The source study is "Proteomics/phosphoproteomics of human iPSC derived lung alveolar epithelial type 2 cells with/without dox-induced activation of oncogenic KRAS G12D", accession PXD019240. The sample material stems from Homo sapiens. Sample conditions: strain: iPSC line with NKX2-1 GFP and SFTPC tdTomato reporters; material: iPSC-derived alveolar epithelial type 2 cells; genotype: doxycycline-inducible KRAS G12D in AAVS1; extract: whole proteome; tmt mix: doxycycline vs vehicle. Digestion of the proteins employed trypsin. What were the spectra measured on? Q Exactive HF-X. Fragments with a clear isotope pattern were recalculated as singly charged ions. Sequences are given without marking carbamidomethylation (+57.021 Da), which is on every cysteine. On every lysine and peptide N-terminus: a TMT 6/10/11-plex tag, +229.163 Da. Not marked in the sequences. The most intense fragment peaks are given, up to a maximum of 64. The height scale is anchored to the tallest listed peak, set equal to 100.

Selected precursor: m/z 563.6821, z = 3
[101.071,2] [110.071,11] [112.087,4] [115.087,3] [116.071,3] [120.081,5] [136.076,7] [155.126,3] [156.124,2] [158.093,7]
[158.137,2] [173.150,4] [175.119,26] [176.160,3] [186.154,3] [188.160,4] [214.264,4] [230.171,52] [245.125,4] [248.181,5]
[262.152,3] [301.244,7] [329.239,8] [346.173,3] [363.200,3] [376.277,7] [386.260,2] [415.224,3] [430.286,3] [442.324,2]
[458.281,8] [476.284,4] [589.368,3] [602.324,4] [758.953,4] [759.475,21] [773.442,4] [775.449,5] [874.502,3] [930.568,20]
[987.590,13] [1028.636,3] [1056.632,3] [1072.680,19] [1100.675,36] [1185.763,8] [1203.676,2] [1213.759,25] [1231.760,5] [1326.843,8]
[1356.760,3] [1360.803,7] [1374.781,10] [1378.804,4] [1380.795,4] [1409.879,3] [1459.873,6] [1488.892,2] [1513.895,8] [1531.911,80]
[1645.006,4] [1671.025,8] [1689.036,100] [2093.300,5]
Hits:
1. VEKDGLILTSR - secure
PTMs: only the fixed ones; Chemical formula: C69[13C]8H135N17[15N]2O22; Backbone bonds with an ion: 10 of 10; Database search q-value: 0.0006; Species: Homo sapiens; Residues the ladder does not order: none
Fragment assignments: 112.087 imm. R-NH3; 158.093 y1-NH3; 175.119 y1; 230.171 intact tag; 245.125 y2-NH3; 262.152 y2; 301.244 a1; 329.239 b1; 346.173 y3-NH3; 363.200 y3; 430.286 a2; 458.281 b2; 476.284 y4; 589.368 y5; 759.475 y7; 874.502 y8; 930.568 b4; 987.590 b5; 1072.680 a6; 1100.675 b6; 1185.763 a7; 1213.759 b7; 1231.760 y9; 1326.843 b8; 1360.803 y10; 1409.879 b9-H2O; 1689.036 p